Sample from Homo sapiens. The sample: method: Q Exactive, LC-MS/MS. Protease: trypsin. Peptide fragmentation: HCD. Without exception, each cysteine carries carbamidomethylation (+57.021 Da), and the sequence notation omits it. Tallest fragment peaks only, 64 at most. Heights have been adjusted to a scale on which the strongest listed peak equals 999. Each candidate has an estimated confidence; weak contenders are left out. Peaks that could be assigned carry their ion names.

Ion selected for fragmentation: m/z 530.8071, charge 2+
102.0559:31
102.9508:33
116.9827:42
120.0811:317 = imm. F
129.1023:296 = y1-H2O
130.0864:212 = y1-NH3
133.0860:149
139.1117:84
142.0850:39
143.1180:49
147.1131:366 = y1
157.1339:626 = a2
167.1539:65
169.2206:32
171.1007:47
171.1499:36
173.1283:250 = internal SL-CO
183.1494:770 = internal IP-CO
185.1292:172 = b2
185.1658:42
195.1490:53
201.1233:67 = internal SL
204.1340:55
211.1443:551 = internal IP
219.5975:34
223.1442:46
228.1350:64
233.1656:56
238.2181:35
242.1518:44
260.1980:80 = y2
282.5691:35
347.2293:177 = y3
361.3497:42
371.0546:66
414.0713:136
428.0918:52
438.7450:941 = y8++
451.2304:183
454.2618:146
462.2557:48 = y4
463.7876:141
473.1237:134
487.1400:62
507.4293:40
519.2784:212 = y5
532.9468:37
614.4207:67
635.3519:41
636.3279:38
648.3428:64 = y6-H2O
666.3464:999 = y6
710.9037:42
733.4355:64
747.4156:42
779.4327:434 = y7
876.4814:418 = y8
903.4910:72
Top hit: AIPLFGN[Deamidated]SLK
Probability: 99%
Also possible: none in contention
Modifications: deamidation on N7
From protein: Aldo-keto reductase family 7 member A3 (AKR7A3, O95154)
Location: 78-87
Precursor neutral mass: 1059.600 Da
Order taken from the database: A1-I2